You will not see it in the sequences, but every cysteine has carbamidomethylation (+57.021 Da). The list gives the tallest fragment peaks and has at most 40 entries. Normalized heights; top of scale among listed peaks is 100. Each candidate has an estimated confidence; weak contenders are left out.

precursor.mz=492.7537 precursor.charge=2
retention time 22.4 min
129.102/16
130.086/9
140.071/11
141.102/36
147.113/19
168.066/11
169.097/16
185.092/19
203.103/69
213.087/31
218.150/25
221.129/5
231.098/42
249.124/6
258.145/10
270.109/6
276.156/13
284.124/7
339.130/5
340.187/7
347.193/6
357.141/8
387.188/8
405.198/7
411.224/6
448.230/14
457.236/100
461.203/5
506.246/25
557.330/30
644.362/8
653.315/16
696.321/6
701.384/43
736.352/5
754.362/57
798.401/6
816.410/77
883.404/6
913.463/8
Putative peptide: APDGSPLEAK
Probability correct: 99%
Could also be: none
Chemical formula: C42H69N11O16 | Theoretical neutral mass: 983.4924 Da | Error: +0.5 ppm | Share of listed intensity explained: 62% | Bonds covered: 8 of 9 | Residues whose order the peaks leave open: P6-L7
Peak identities:
y1-H2O	129.102
y1-NH3	130.086
a2	141.102
y1	147.113
b2	169.097
SP internal	185.092
PD internal	213.087
y2	218.150
PDG internal	270.109
b3	284.124
PLE internal	340.187
y3	347.193
PDGS internal	357.141
PLEA internal	411.224
y9-H2O(2+)	448.230
y9(2+)	457.236
y5	557.330
y6	644.362
y7	701.384
y8-H2O	798.401
y8	816.410
y9	913.463

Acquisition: Biological source: Prevotella intermedia ATCC 25611 = DSM 20706. Sample details: strain: ATCC 25611. Peptides were generated by digestion with trypsin. Note that the instrument was Orbitrap Fusion Lumos.